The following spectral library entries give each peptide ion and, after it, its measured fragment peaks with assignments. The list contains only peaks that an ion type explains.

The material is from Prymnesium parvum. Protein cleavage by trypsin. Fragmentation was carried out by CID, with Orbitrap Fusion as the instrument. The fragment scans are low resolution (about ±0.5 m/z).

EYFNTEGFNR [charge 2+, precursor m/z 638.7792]
265.2 14 a2
272.1 3 y2-NH3
275.1 6 b2-H2O
289.3 23 y2
293.2 14 b2
422.2 10 b3-H2O
436.2 14 y3
440.2 6 b3
475.2 2 y4-H2O
476.2 5 y4-NH3
492.7 19 y8²⁺
493.3 100 y4
536.3 13 b4-H2O
554.3 5 b4
605.3 2 y5-NH3
629.8 52 p-H2O²⁺
655.3 5 b5
705.3 3 y6-H2O
723.4 45 y6
766.3 14 b6-H2O
784.4 10 b6
819.4 5 y7-H2O
823.3 7 b7-H2O
837.4 43 y7
967.5 3 y8-NH3
970.5 10 b8-H2O
984.5 41 y8
988.4 3 b8
1102.5 2 b9
Assignment confidence: confident, 99%

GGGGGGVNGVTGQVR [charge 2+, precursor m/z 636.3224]
201.1 16 a4
274.2 27 y2
402.1 39 y3
414.3 26 a7
424.2 59 b7-H2O
442.3 36 b7
459.3 49 y4
494.2 100 y10²⁺
539.2 16 b8-NH3
560.4 77 y5
627.2 16 p-H2O²⁺
712.3 20 b10
716.3 24 y7
830.5 53 y8
Assignment confidence: confident, 99%

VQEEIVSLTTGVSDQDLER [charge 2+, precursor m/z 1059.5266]
417.2 4 y3
532.3 8 y4
599.5 3 b5
660.2 11 y5
698.5 16 b6
767.4 7 b7-H2O
775.4 25 y6
862.4 100 y7
898.4 24 b8
961.5 19 y8
999.5 10 b9
1018.5 57 y9
1082.7 5 b10-H2O
1100.6 5 b10
1119.6 42 y10
1139.6 11 b11-H2O
1157.6 5 b11
1220.6 79 y11
1221.6 6 y11 13C
1238.7 20 b12-H2O
1256.7 31 b12
1333.7 17 y12
1343.7 8 b13
1402.8 6 y13-H2O
1420.8 58 y13
1519.8 23 y14
1586.8 4 b15
1944.0 4 b18
Assignment confidence: confident, 99%